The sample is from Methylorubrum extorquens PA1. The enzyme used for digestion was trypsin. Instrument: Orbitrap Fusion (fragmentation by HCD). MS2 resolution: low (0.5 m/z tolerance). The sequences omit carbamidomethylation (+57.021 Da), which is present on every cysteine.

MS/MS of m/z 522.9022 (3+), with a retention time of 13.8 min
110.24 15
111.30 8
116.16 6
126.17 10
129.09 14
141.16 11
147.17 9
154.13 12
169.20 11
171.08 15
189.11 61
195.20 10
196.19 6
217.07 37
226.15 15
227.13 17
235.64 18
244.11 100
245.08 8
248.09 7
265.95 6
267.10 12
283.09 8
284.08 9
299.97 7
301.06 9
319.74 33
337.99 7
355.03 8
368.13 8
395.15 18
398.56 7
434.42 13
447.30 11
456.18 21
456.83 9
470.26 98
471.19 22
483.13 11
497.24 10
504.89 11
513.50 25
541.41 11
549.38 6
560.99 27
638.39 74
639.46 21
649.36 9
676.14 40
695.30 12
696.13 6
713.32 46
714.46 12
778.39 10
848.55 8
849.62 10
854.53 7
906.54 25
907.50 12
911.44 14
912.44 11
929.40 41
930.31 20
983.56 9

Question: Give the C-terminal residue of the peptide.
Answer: That is lysine (K).

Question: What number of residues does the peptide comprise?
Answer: The peptide has 14 residues.

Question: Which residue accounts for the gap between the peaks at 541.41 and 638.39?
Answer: Here the gap is 96.98, a match for proline (P) with its residue mass of 97.05.

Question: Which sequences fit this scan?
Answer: SETEHETDPAPEPK
Confidence in the match: near certain

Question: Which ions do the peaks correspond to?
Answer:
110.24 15 ?
111.30 8 ?
116.16 6 ?
126.17 10 ?
129.09 14 y1-H2O
141.16 11 ?
147.17 9 y1
154.13 12 ?
169.20 11 ?
171.08 15 ?
189.11 61 a2
195.20 10 ?
196.19 6 ?
217.07 37 b2
226.15 15 y2-H2O
227.13 17 y2-NH3
235.64 18 y4++
244.11 100 y2
245.08 8 ?
248.09 7 ?
265.95 6 ?
267.10 12 ?
283.09 8 ?
284.08 9 ?
299.97 7 ?
301.06 9 ?
319.74 33 y6++
337.99 7 ?
355.03 8 ?
368.13 8 ?
395.15 18 ?
398.56 7 ?
434.42 13 ?
447.30 11 b4
456.18 21 b8-H2O++
456.83 9 ?
470.26 98 y4
471.19 22 y4 13C
483.13 11 ?
497.24 10 ?
504.89 11 b9-H2O++
513.50 25 ?
541.41 11 y5
549.38 6 b10++
560.99 27 y10++
638.39 74 y6
639.46 21 y6 13C
649.36 9 ?
676.14 40 y12++
695.30 12 b6-H2O
696.13 6 b6-H2O 13C
713.32 46 b6
714.46 12 b6 13C
778.39 10 ?
848.55 8 ?
849.62 10 ?
854.53 7 y8
906.54 25 ?
907.50 12 ?
911.44 14 ?
912.44 11 ?
929.40 41 b8
930.31 20 b8 13C
983.56 9 y9

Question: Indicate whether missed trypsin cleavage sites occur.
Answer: None present.

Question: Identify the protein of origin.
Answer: Uncharacterized protein (TK0001_1677, A0A2N9ALQ7), residues 5 to 18; it is shared, with other genes numbering 1.